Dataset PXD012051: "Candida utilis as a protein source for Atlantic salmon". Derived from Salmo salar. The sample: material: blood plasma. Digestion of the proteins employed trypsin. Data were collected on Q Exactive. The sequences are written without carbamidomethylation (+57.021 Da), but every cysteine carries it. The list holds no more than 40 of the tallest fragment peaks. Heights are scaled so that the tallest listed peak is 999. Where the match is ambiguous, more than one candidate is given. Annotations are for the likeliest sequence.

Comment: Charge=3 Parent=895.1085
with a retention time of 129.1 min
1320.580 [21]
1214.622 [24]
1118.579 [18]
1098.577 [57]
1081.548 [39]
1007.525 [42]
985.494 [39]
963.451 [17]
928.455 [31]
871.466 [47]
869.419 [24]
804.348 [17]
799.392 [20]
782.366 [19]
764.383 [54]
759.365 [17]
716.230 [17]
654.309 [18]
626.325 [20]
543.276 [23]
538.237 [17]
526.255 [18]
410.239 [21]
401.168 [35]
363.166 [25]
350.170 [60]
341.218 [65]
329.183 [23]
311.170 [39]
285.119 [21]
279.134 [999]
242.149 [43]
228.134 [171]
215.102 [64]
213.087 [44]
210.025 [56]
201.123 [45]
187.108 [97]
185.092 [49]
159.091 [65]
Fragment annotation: y(2)+ (279.134), y(3)+ (350.170), b(2)+ (228.134), b(3)+ (341.218), b(9)+ (985.494), b(10)+ (1098.577), b(4)-H2O+ (410.239), b(10)-NH3+ (1081.548), int. LS (201.123), int. QL (242.149), int. QLS-H2O (311.170), int. QLS (329.183), int. QYA (363.166)
Best candidate: VQLSQSLDNLQQYAQTTSQSLAPY
Certainty: probable, 90%
Mods: none
Formula: C116H183N31O42
Precursor mass error: -3.7 ppm
Share of listed intensity explained: 64%
Cleavages seen: 6 of 23
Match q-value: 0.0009
Protein match: Apolipoprotein A-I (APOA1, B5XBH3)
Position in protein: 64-87
Species: Salmo salar
Neutral mass: 2682.304 Da
Cleavage: one end was not made by the enzyme
Order taken from the database: V1-Q2, S4-N9, Q11-L21, P23-Y24